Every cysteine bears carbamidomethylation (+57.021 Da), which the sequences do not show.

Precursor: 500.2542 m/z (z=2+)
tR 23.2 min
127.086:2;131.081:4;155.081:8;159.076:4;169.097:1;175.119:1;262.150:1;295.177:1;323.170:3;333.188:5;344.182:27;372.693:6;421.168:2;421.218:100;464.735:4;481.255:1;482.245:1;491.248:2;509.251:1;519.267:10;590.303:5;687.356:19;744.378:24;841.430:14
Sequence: ASPGPAWASR
Reliability: secure
Other contenders: -
Matched intensity: 98%
Backbone bonds with an ion: 9 of 9
Peptide ends: one end was not made by the enzyme
Residues whose order the peaks leave open: none
Peak labels: 127.086: int PG-CO | 131.081: a2 | 155.081: int PG | 159.076: b2 | 169.097: int PA | 175.119: y1 | 262.150: y2 | 323.170: int PGPA | 333.188: y3 | 344.182: y6²⁺ | 372.693: y7²⁺ | 421.218: y8²⁺ | 464.735: y9²⁺ | 491.248: p-H2O²⁺ | 509.251: int PGPAW | 519.267: y4 | 590.303: y5 | 687.356: y6 | 744.378: y7 | 841.430: y8

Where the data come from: How were the spectra acquired? On Orbitrap Fusion ETD, using HCD. Source: synthetic peptides.